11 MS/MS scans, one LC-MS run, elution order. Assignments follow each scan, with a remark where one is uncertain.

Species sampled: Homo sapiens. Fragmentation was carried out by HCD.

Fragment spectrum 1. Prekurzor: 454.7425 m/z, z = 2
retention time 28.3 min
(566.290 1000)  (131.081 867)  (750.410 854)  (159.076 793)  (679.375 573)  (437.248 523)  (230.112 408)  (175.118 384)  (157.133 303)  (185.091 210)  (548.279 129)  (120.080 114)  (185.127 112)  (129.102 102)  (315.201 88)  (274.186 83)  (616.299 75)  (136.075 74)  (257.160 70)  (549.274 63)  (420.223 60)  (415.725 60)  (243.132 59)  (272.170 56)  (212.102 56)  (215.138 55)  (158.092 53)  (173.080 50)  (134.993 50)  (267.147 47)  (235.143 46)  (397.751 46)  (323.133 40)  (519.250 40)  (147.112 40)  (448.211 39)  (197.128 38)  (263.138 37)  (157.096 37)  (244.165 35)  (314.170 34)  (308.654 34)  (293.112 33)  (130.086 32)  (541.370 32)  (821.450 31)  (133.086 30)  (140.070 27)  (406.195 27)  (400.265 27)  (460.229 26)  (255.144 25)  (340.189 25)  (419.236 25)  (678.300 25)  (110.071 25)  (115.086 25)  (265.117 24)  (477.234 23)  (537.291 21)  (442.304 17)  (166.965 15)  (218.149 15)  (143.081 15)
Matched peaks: 115.09 -> internal AA-CO, 131.08 -> a2+, 136.08 -> immonium Y, 143.08 -> internal AA, 157.13 -> internal AL-CO, 158.09 -> y1-NH3+, 159.08 -> b2+, 175.12 -> y1+, 185.13 -> internal AL, 212.10 -> b3-H2O+, 215.14 -> internal LE-CO, 230.11 -> b3+, 235.14 -> internal YV-CO, 243.13 -> internal LE, 257.16 -> y2-NH3+, 263.14 -> internal YV, 265.12 -> internal EY-CO, 274.19 -> y2+, 293.11 -> internal EY, 314.17 -> internal ALE, 340.19 -> y5++, 406.20 -> internal LEY, 419.24 -> y3-H2O+, 420.22 -> y3-NH3+, 437.25 -> y3+, 477.23 -> internal ALEY, 548.28 -> y4-H2O+, 566.29 -> y4+, 679.38 -> y5+, 750.41 -> y6+, 821.45 -> y7+
ID: SAALEYVR
ID confidence: confident
Mods: none | Species: Homo sapiens

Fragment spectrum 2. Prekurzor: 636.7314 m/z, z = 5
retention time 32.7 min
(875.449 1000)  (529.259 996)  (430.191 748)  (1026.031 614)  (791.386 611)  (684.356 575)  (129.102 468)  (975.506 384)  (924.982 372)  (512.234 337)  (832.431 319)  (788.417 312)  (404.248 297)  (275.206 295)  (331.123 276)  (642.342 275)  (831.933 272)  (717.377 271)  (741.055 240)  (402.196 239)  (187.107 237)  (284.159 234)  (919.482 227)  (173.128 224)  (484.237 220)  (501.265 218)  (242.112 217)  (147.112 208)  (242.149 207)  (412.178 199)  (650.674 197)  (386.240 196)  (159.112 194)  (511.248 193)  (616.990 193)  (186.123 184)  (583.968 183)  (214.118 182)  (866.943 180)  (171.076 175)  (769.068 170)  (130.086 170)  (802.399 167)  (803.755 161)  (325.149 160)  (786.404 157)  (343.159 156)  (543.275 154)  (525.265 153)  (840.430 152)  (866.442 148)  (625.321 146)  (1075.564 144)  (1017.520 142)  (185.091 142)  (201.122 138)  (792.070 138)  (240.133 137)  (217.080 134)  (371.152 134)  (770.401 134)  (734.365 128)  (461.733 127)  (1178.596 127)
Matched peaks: 129.10 -> y1-H2O+, 130.09 -> y1-NH3+, 147.11 -> y1+, 159.11 -> a2+, 173.13 -> internal VT-CO, 186.12 -> internal KG, 187.11 -> b2+, 201.12 -> internal VT, 214.12 -> internal NV, 217.08 -> internal SE, 242.15 -> internal IQ, 275.21 -> y2+, 325.15 -> internal ENV-H2O, 331.12 -> internal SEN, 343.16 -> internal ENV, 386.24 -> y3-H2O+, 402.20 -> a4+, 404.25 -> y3+, 412.18 -> b4-H2O+, 430.19 -> b4+, 501.27 -> y4-H2O+, 511.25 -> b5-H2O+, 512.23 -> b5-NH3+, 529.26 -> b5+, 583.97 -> y17+++, 616.99 -> y18+++, 625.32 -> b6-NH3+, 642.34 -> b6+, 650.67 -> y19+++, 684.36 -> y20+++, 717.38 -> y21+++, 734.37 -> y7+, 741.06 -> y22+++, 770.40 -> b7+, 788.42 -> y15++, 791.39 -> y8+, 803.76 -> y24+++, 831.93 -> y16++, 832.43 -> y16++ isotope, 866.44 -> y17-H2O++, 866.94 -> y17-NH3++, 875.45 -> y17++, 919.48 -> y9+, 924.98 -> y18++, 975.51 -> y19++, 1017.52 -> y20-NH3++, 1026.03 -> y20++, 1075.56 -> y21++
ID: VSENVIQSTAVTTVSSGTKEQIKGGTGDEKK as its M+1 isotope
ID confidence: probable
Mods: none | Species: Homo sapiens

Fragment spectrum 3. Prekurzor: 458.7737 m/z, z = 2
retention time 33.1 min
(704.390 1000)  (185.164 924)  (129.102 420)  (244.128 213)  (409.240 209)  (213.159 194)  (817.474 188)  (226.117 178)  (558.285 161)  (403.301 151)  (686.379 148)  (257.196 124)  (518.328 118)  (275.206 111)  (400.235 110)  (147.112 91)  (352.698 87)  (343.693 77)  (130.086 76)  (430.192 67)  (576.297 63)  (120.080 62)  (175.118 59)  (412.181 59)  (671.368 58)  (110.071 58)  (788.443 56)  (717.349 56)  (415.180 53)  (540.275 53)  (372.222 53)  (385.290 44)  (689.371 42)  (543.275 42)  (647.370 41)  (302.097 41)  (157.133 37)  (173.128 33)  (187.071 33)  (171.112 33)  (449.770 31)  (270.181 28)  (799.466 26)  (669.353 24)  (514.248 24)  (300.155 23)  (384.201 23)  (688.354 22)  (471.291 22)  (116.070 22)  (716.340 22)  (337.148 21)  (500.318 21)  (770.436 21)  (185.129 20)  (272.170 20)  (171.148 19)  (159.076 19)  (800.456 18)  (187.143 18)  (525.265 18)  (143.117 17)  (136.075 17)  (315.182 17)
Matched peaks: 129.10 -> y1-H2O+, 130.09 -> y1-NH3+, 143.12 -> internal LG-CO, 147.11 -> y1+, 159.08 -> internal GE-CO, 171.11 -> internal LG, 185.16 -> a2+, 187.07 -> internal GE, 213.16 -> b2+, 244.13 -> internal DK, 257.20 -> y2-H2O+, 270.18 -> b3+, 275.21 -> y2+, 300.16 -> internal LGE, 302.10 -> internal GED, 315.18 -> y5-H2O++, 343.69 -> y6-H2O++, 352.70 -> y6++, 372.22 -> internal DKK, 385.29 -> y3-H2O+, 400.24 -> y7-H2O++, 403.30 -> y3+, 409.24 -> y7++, 415.18 -> internal LGED, 430.19 -> internal GEDK, 449.77 -> parent-H2O++, 500.32 -> y4-H2O+, 514.25 -> b5+, 518.33 -> y4+, 647.37 -> y5+, 686.38 -> y6-H2O+, 704.39 -> y6+, 770.44 -> b7+, 799.47 -> y7-H2O+, 817.47 -> y7+
ID: VLGEDKKK
ID confidence: confident
Mods: none | Species: Homo sapiens

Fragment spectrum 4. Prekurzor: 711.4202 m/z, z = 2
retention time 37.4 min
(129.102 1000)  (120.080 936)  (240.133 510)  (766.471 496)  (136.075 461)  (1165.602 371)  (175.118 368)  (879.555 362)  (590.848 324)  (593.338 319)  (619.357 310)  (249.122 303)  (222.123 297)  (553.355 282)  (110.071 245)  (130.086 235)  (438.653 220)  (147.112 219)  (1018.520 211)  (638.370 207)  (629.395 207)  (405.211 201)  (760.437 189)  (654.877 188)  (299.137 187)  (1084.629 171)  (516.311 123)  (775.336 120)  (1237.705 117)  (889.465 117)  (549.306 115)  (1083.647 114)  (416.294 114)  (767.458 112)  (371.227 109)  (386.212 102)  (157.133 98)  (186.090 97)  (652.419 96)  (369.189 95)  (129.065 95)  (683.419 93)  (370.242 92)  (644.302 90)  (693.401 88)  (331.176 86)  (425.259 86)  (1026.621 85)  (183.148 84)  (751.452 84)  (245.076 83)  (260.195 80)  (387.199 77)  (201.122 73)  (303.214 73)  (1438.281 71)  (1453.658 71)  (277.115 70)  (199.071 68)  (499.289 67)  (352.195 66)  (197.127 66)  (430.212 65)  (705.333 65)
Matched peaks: 110.07 -> immonium H, 120.08 -> immonium F, 129.10 -> y1-H2O+, 130.09 -> y1-NH3+, 147.11 -> y1+, 157.13 -> a2+, 303.21 -> y2+, 416.29 -> y3+, 553.36 -> y4+, 590.85 -> y10++, 619.36 -> y11++, 638.37 -> b12++, 652.42 -> y5+, 654.88 -> y12++, 766.47 -> y6+, 879.56 -> y7+, 1026.62 -> y8+, 1083.65 -> y9+, 1237.71 -> y11+
ID: IAGPGFINVHLRK
ID confidence: confident
Mods: none | Species: Homo sapiens

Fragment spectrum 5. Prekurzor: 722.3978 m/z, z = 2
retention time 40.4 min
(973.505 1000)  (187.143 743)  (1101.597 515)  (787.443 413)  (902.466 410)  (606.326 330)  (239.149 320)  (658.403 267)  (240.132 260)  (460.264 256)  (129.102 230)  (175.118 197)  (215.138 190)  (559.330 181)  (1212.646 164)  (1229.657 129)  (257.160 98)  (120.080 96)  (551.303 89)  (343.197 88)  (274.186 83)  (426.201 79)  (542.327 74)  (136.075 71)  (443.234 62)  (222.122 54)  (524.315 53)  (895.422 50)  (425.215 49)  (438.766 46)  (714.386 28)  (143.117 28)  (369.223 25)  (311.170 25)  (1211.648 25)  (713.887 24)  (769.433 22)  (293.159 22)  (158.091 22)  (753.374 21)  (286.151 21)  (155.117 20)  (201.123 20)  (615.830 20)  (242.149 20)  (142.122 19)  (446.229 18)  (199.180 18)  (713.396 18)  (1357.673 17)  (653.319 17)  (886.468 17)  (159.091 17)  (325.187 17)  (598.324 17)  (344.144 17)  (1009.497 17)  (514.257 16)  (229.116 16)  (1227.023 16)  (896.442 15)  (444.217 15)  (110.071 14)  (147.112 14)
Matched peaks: 158.09 -> y1-NH3+, 159.09 -> immonium W, 175.12 -> y1+, 187.14 -> a2+, 201.12 -> internal EV-CO, 215.14 -> b2+, 229.12 -> internal EV, 242.15 -> internal IQ, 257.16 -> y2-NH3+, 274.19 -> y2+, 286.15 -> internal VW, 325.19 -> b3-H2O+, 343.20 -> b3+, 344.14 -> internal DEV, 443.23 -> b8++, 460.26 -> y3+, 524.32 -> b5-H2O+, 542.33 -> b5+, 551.30 -> y9++, 559.33 -> y4+, 606.33 -> y10-H2O++, 658.40 -> y5+, 713.40 -> parent-H2O++, 713.89 -> parent-NH3++, 714.39 -> parent-NH3++ isotope, 769.43 -> y6-H2O+, 787.44 -> y6+, 902.47 -> y7+, 973.51 -> y8+, 1101.60 -> y9+, 1211.65 -> y10-H2O+, 1229.66 -> y10+
ID: TIQKADEVVWVR
ID confidence: confident
Mods: none | Species: Homo sapiens

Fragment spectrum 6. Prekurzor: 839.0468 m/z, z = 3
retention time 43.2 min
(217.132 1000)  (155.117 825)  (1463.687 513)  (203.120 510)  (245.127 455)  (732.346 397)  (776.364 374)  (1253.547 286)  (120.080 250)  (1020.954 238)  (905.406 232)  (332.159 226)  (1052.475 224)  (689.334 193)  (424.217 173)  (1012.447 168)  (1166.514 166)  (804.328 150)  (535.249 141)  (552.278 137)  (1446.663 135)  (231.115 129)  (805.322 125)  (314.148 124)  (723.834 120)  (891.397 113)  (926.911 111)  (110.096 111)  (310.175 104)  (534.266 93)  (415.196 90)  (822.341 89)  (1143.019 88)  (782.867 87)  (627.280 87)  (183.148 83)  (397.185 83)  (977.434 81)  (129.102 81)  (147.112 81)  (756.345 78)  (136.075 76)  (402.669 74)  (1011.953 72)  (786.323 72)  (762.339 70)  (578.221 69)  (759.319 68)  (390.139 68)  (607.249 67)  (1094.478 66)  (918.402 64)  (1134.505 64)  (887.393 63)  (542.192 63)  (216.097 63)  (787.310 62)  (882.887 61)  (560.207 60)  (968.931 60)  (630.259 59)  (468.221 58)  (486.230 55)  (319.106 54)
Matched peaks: 120.08 -> immonium F, 129.10 -> y1-H2O+, 136.08 -> immonium Y, 147.11 -> y1+, 310.18 -> y2+, 314.15 -> internal PFS-H2O, 332.16 -> internal PFS, 424.22 -> y3+, 534.27 -> y4-H2O+, 535.25 -> y4-NH3+, 552.28 -> y4+, 627.28 -> y10++, 689.33 -> y5+, 723.83 -> y12-NH3++, 732.35 -> y12++, 776.36 -> y6+, 782.87 -> y13++, 887.39 -> y7-H2O+, 905.41 -> y7+, 1052.48 -> y8+, 1166.51 -> y9+, 1253.55 -> y10+, 1446.66 -> y12-NH3+, 1463.69 -> y12+
ID: (ac)-MPFSTAC(cam)NTPLSNFESHQNYK
ID confidence: probable
Mods: acetylation on the N-terminus and carbamidomethylation on C7 | Species: Homo sapiens

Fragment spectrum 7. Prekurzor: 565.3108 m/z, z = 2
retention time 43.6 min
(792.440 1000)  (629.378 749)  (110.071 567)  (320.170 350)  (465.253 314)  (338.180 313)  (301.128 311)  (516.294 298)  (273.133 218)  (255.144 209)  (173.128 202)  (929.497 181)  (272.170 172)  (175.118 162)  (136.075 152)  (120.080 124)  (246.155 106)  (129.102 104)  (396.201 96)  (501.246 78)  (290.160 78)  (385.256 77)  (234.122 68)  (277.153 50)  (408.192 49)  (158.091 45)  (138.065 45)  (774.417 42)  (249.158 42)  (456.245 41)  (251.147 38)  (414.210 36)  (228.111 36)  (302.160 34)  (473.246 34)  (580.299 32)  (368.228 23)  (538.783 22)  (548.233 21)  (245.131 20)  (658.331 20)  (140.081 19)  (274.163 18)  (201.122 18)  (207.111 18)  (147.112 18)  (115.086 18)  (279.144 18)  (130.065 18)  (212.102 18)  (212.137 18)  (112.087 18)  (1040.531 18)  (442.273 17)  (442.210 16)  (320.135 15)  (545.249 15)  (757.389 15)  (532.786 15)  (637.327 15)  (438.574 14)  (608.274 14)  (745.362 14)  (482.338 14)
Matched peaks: 110.07 -> immonium H, 112.09 -> immonium R-NH3, 136.08 -> immonium Y, 158.09 -> y1-NH3+, 173.13 -> a2+, 175.12 -> y1+, 201.12 -> b2+, 245.13 -> internal LM, 249.16 -> internal YL-CO, 251.15 -> internal IH, 255.14 -> y2-NH3+, 272.17 -> y2+, 273.13 -> internal HY-CO, 277.15 -> internal YL, 301.13 -> internal HY, 320.17 -> b3-H2O+, 338.18 -> b3+, 368.23 -> y3-NH3+, 385.26 -> y3+, 408.19 -> internal YLM, 414.21 -> internal IHY, 465.25 -> y7++, 473.25 -> a4+, 501.25 -> b4+, 516.29 -> y4+, 545.25 -> internal HYLM, 629.38 -> y5+, 745.36 -> b6+, 792.44 -> y6+, 929.50 -> y7+
ID: SIHYLMLPR
ID confidence: confident
Mods: none | Species: Homo sapiens

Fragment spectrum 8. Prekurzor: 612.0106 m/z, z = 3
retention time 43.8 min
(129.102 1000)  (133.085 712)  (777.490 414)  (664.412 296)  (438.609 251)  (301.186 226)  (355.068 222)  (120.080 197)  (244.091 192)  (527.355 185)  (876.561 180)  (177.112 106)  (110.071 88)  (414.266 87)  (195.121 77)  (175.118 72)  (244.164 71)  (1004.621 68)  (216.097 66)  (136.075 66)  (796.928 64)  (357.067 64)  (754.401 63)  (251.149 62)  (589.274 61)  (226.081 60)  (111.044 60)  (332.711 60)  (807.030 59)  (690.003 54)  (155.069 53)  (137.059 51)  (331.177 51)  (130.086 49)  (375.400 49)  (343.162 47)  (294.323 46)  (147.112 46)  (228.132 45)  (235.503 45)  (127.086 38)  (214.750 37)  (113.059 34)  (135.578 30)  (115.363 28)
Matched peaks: 110.07 -> immonium H, 129.10 -> y1-H2O+, 130.09 -> y1-NH3+, 147.11 -> y1+, 244.16 -> y2+, 301.19 -> y3+, 332.71 -> y6++, 343.16 -> internal NEV, 414.27 -> y4+, 527.36 -> y5+, 664.41 -> y6+, 777.49 -> y7+, 796.93 -> y14++, 876.56 -> y8+, 1004.62 -> y9+
ID: IKNEVDMQVLHLLGPK
ID confidence: confident
Mods: none | Species: Homo sapiens

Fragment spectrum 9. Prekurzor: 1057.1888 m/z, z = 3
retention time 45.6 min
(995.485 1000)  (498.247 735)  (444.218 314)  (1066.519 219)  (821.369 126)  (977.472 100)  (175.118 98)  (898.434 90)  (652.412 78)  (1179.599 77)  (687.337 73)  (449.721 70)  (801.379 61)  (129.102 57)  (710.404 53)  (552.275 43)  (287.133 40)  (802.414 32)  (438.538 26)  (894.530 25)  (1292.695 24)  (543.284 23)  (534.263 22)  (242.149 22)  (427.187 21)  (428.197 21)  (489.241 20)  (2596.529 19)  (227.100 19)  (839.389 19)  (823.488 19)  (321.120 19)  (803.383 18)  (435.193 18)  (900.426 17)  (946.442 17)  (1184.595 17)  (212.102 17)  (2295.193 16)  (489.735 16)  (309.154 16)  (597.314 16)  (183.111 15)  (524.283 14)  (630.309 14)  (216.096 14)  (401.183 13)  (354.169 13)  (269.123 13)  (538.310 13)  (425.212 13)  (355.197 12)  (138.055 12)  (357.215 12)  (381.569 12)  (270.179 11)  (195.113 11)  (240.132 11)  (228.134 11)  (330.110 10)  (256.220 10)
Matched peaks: 175.12 -> y1+, 195.11 -> internal PP, 212.10 -> internal PN, 216.10 -> internal SQ, 227.10 -> internal PE, 269.12 -> internal PNG, 287.13 -> internal SQA, 309.15 -> internal PPN, 355.20 -> internal PEK, 427.19 -> y4-NH3+, 444.22 -> y4+, 449.72 -> y9++, 489.24 -> y10-H2O++, 489.74 -> y10-NH3++, 498.25 -> y10++, 543.28 -> y5+, 552.28 -> internal PPNGSV, 630.31 -> y6+, 687.34 -> y7+, 710.40 -> internal PEKIEI, 801.38 -> y8+, 898.43 -> y9+, 977.47 -> y10-H2O+, 995.49 -> y10+, 1066.52 -> y11+, 1179.60 -> y12+, 1292.70 -> y13+
ID: VLSQAM(ox)VMC(cam)ASSPEKIEILAPPNGSVPGDR
ID confidence: possible
Next best: VLSQAMVM(ox)C(cam)ASSPEKIEILAPPNGSVPGDR (possible)
Positional isomers that this scan does not fully resolve.
Species: Homo sapiens

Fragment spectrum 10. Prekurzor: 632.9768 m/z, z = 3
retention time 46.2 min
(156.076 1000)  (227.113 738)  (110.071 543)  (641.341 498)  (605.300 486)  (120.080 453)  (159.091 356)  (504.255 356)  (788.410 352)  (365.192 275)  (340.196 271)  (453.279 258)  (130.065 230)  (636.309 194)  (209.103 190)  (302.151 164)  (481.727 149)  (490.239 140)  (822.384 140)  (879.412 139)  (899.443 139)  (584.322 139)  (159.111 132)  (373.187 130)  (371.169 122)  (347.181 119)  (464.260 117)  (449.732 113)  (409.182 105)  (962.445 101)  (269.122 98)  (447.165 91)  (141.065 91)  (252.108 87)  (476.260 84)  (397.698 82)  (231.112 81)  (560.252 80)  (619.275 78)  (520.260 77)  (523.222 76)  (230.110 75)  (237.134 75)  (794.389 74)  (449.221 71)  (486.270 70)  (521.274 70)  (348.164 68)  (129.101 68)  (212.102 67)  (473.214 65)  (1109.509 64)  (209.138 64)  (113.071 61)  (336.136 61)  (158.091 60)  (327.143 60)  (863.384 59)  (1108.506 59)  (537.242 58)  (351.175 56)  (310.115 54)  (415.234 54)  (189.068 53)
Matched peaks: 110.07 -> immonium H, 120.08 -> immonium F, 156.08 -> y1+, 159.09 -> immonium W, 189.07 -> internal GM, 209.10 -> y2-H2O+, 209.14 -> internal HV-CO, 227.11 -> y2+, 237.13 -> internal HV, 252.11 -> internal NH, 302.15 -> internal GML, 336.14 -> internal FGM, 340.20 -> y3+, 347.18 -> b3-H2O+, 348.16 -> b3-NH3+, 351.18 -> internal NHV, 365.19 -> b3+, 409.18 -> internal HVGD, 415.23 -> internal GMLI, 449.22 -> internal FGML, 453.28 -> y4+, 464.26 -> b4+, 473.21 -> internal WGTQ, 481.73 -> b9-H2O++, 504.26 -> b5-NH3+, 521.27 -> b5+, 584.32 -> y5+, 619.28 -> b6-NH3+, 636.31 -> b6+, 641.34 -> y6+, 788.41 -> y7+, 794.39 -> a7+, 822.38 -> b7+, 879.41 -> b8+, 899.44 -> y8-NH3+, 962.45 -> b9-H2O+, 1108.51 -> b10+, 1109.51 -> b10+ isotope
ID: LNHVGDWGTQFGMLIAH as its M+1 isotope
ID confidence: probable
Mods: none | Species: Homo sapiens

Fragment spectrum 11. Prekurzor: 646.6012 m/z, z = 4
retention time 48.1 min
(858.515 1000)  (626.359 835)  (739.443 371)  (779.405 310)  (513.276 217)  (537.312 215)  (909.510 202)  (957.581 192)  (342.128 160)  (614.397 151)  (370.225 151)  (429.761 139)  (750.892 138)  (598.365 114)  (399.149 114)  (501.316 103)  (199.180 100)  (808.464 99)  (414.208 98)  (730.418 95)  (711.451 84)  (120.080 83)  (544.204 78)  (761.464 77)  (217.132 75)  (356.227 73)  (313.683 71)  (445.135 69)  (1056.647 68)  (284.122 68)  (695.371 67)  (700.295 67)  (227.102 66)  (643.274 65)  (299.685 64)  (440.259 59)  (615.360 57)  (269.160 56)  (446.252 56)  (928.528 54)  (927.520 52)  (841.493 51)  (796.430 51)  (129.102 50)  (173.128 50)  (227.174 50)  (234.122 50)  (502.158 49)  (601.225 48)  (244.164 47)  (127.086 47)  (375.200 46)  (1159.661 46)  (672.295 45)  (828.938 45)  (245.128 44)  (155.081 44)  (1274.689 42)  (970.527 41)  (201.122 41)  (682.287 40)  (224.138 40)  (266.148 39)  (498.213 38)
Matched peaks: 120.08 -> immonium F, 129.10 -> y1-H2O+, 244.16 -> y2+, 284.12 -> internal GPE, 342.13 -> internal PED, 399.15 -> internal GPED, 429.76 -> y7++, 501.32 -> y4+, 502.16 -> internal PEDC(cam), 601.23 -> internal PEDC(cam)V, 614.40 -> y5+, 615.36 -> internal PFLTR, 700.30 -> internal PEDC(cam)VV, 761.46 -> y6+, 779.41 -> y13++, 841.49 -> y7-NH3+, 858.52 -> y7+, 957.58 -> y8+, 1056.65 -> y9+
ID: RAEVLISTVGPEDC(cam)VVPFLTRPK
ID confidence: likely
Next best: RAEVLISTGVPEDC(cam)VVPFLTRPK (unlikely)
These differ by one swap of neighbours.